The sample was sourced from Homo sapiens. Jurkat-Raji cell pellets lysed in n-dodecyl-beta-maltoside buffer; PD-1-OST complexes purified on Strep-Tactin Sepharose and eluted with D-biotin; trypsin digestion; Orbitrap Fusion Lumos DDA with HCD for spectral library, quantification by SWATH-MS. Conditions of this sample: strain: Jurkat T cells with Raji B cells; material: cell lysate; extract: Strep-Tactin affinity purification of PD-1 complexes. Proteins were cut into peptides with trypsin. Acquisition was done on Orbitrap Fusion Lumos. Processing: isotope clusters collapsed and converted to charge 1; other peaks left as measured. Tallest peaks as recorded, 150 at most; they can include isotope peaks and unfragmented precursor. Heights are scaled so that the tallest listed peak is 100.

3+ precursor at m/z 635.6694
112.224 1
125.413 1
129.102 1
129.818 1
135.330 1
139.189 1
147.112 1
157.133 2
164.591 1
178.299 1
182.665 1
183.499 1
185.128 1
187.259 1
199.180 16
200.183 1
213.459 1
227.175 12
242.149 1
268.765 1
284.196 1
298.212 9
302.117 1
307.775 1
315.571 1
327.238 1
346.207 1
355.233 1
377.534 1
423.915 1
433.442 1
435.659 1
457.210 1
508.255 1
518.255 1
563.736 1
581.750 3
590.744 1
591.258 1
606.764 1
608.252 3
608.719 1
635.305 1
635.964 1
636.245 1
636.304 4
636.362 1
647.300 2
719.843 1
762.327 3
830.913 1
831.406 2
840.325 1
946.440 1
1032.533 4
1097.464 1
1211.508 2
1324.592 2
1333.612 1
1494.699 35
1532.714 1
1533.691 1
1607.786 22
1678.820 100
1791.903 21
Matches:
* ILAIGLINEALDEGDAQK plus a sodium ion in place of a proton (+21.982 Da), site not determined (fairly confident)
Protein's organism: Homo sapiens
Neutral mass: 1903.986 Da
Matched peaks: y16 = 1678.82, y14 = 1494.70, y15 = 1607.79, y17 = 1791.90, a2 = 199.18, b2 = 227.18, b3 = 298.21, y7 = 762.33, y6 = 647.30, y11 = 1211.51, y16-NH3^2+ = 831.41, internal-LA-CO = 157.13, y12 = 1324.59, y1 = 147.11, y3 = 346.21, internal-LAIG = 355.23, internal-LA = 185.13, y5 = 518.26, a2 isotope = 200.18, internal-IGL = 284.20, y9 = 946.44, y16-H2O^2+ = 830.91, y1-H2O = 129.10, y10 = 1097.46, internal-AIG = 242.15